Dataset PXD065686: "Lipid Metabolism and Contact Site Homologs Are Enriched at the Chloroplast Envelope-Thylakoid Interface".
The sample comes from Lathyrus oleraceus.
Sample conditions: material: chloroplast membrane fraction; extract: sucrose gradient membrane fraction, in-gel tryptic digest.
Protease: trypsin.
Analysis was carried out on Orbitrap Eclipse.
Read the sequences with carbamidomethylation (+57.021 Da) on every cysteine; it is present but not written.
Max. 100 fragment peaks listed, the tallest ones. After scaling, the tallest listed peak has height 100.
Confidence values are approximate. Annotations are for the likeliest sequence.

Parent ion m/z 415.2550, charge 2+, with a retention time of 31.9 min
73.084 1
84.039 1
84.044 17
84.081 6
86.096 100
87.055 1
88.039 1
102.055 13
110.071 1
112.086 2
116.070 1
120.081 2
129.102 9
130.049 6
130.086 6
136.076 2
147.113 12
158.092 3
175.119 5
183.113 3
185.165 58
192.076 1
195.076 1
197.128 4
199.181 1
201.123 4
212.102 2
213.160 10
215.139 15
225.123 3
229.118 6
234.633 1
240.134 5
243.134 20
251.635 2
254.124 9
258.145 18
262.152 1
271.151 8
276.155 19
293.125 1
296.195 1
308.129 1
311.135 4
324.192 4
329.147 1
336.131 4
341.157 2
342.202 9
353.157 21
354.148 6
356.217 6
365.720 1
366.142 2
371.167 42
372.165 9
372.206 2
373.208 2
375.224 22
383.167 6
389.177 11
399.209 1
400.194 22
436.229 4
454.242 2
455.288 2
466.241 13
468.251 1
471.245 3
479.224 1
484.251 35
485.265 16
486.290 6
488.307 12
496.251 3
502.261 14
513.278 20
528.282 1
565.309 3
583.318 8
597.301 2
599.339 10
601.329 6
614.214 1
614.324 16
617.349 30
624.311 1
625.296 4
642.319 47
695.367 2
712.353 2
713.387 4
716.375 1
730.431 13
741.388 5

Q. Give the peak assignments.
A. 147.113 -> y1, 276.155 -> y2, 375.224 -> y3, 488.307 -> y4, 617.349 -> y5, 730.431 -> y6, 365.720 -> y6++, 213.160 -> b2, 342.202 -> b3, 455.288 -> b4, 129.102 -> y1-H2O, 130.086 -> y1-NH3, 258.145 -> y2-H2O, 599.339 -> y5-H2O, 324.192 -> b3-H2O, 185.165 -> a2, 356.217 -> int(IEI), 471.245 -> int(EIVE), 84.044 -> immonium E-H2O, 84.081 -> immonium K-NH3, 86.096 -> immonium L/I, 102.055 -> immonium E

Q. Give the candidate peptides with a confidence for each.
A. VIEIVEK, very strong

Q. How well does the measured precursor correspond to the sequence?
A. Taking 415.2551 as the calculated m/z, the error equals -0.3 ppm.

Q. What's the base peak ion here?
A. m/z 86.096 = immonium L/I; the immonium ion of leucine or isoleucine.

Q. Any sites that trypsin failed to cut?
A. None present.